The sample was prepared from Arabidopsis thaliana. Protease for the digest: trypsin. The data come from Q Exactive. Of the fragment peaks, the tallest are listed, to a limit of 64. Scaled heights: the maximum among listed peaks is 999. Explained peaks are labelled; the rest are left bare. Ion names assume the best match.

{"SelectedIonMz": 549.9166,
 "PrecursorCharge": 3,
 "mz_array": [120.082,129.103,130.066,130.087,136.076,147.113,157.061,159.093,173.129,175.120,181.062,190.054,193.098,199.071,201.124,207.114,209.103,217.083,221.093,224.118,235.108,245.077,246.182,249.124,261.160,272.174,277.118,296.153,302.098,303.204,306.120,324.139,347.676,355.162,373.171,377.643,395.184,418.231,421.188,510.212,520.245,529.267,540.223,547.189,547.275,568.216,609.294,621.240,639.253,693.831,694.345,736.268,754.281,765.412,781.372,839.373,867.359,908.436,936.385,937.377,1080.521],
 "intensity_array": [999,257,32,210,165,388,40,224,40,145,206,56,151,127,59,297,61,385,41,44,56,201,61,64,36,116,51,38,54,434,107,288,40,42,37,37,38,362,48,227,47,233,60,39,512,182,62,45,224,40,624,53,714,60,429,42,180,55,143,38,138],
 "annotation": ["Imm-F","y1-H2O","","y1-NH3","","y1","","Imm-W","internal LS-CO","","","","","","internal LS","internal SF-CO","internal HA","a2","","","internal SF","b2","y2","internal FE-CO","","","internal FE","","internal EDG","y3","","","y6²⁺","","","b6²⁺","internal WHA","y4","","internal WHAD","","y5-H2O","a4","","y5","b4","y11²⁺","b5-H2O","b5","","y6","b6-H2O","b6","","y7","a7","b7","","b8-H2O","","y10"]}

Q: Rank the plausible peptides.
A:
* DEWHADLSFEDGVK 99%

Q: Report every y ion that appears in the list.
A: y1, y2, y3, y4, y5, y6, y7, y10 and y11.

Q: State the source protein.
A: Proteasome subunit beta type-4 (PBG1, Q7DLR9), residues 175 to 188 (other genes whose proteins hold it: 1).